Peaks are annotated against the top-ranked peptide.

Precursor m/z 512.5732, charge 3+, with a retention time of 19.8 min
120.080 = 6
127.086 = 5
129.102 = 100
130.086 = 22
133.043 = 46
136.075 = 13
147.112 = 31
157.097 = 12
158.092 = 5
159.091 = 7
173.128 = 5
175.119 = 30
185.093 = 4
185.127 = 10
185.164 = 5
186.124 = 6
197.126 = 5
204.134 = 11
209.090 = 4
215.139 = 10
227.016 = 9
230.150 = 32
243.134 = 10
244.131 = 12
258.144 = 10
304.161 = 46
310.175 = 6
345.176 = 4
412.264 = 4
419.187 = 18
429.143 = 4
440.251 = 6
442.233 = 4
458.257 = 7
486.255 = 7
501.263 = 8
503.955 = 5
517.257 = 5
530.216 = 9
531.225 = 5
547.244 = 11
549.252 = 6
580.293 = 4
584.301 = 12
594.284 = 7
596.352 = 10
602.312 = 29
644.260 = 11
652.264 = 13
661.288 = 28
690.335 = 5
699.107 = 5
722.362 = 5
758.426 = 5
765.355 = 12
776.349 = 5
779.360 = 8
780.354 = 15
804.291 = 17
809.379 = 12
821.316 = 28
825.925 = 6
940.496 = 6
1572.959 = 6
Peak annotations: y1 +R (175.119), y2 +E (304.161), y3 +D (419.187), y4 +Q (547.244), y5 +N (661.288), y6 +C[+57.0215] (821.316), b2 +[+57.0215]-SI (258.144), b4 +KD (501.263), b5 +T (602.312), y1-NH3 (158.092), y4-NH3 (530.216), y5-NH3 (644.260), y6-NH3 (804.291), b5-H2O (584.301), a2 (230.150), int(KDT) (345.176), int(IKDT) (458.257), immonium C(cam) (133.043)
Best hit: [+57.0215]-SIKDTIC[+57.0215]NQDER [0.70]

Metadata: The sample analysed here came from Homo sapiens. Host proteins taking part in repair of hepatitis B virus relaxed circular DNA into cccDNA were sought with an in vitro repair system. Streptavidin beads carrying biotinylated HBV rcDNA, or beads without rcDNA as control, were incubated with HepG2-NTCP-K7 cell extract, and the bound proteins were identified by mass spectrometry. Digestion enzyme: trypsin. The spectra come from Orbitrap Exploris 480, and fragmentation was by HCD.